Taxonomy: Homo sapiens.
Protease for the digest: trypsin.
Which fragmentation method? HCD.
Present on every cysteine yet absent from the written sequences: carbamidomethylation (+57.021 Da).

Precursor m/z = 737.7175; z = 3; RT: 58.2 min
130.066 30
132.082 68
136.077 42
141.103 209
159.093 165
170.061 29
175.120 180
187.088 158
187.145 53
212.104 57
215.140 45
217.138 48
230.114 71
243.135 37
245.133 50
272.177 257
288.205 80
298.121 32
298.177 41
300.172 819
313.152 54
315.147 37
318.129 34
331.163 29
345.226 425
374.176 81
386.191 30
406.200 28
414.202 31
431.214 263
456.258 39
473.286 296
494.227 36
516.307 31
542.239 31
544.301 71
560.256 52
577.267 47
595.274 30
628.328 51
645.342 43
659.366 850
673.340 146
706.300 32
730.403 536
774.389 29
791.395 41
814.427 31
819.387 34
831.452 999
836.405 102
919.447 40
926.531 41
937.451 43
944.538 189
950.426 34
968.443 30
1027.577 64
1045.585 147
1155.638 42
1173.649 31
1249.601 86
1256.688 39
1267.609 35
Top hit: LWMLEYTTQTLTAWQGLR (0.99)
Bonds covered: 16 of 17; Organism: Homo sapiens; Measured neutral mass: 2210.131 Da; Order not fixed by the main ion series: L1-W2
Fragment ions: 831.452: y7, 659.366: y5, 300.172: b2, 730.403: y6, 345.226: y3, 473.286: y4, 431.214: b3, 272.177: a2, 944.538: y8, 175.120: y1, 159.093: W immonium, 1045.585: y9, 673.340: b5, 836.405: b6, 1249.601: b10-H2O, 374.176: int MLE, 288.205: y2, 230.114: int TQ, 544.301: b4, 1027.577: y9-H2O, 212.104: int TQ-H2O, 313.152: int TTQ-H2O, 187.145: int TL-CO, 560.256: int WMLE, 245.133: int ML, 217.138: int ML-CO, 215.140: int TL, 937.451: b7, 645.342: a5, 1155.638: y10-H2O, 136.077: Y immonium, 926.531: y8-H2O, 919.447: b7-H2O, 456.258: y4-NH3, 1256.688: y11-H2O, 243.135: int LE, 315.147: int WQ, 494.227: int YTTQ, 1267.609: b10, 318.129: int WM, 516.307: a4, 814.427: y7-NH3, 1173.649: y10, 331.163: int TTQ, 406.200: int LEY